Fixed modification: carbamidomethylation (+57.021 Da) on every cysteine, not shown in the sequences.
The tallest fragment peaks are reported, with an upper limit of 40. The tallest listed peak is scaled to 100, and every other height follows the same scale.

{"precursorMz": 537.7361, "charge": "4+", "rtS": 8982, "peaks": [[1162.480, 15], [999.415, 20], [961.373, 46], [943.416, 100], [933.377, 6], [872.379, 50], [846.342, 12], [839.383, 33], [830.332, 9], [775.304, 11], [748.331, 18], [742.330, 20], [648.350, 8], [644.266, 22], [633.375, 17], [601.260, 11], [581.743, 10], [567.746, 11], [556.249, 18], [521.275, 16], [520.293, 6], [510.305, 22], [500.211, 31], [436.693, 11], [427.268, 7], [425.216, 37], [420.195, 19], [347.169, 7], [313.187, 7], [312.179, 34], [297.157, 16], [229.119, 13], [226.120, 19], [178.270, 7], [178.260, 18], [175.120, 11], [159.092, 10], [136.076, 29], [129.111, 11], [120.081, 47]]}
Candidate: PGWHGWYDYFPWEDHR 90%
Mods: none
Formula: C105H122N26O25
Theoretical neutral mass: 2146.9074 Da
Error: +3.6 ppm
Bond coverage: 7 of 15
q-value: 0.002
Source protein: Hypothetical conserved protein (RHE_PE00442, Q2JZX7)
Protein positions: 78-93
Precursor neutral mass: 2146.915 Da
Interpreted peaks:
m/z 120.081: imm F
m/z 312.179: y2
m/z 839.383: y6
m/z 500.211: b8^2
m/z 136.076: imm Y
m/z 742.330: y5
m/z 999.415: b8
m/z 420.195: y6^2
m/z 556.249: y4
m/z 1162.480: b9
m/z 175.120: y1
m/z 581.743: b9^2
m/z 159.092: imm W

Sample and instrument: Organism(s): Rhizobium etli CFN 42. Sample conditions: strain: CFN42; material: bacteroids from root nodules; setting: symbiosis with Phaseolus vulgaris; time: 18 days post-inoculation. Enzymatic digestion was performed using trypsin. Mass spectrometer: LTQ. Fragmentation method: HCD.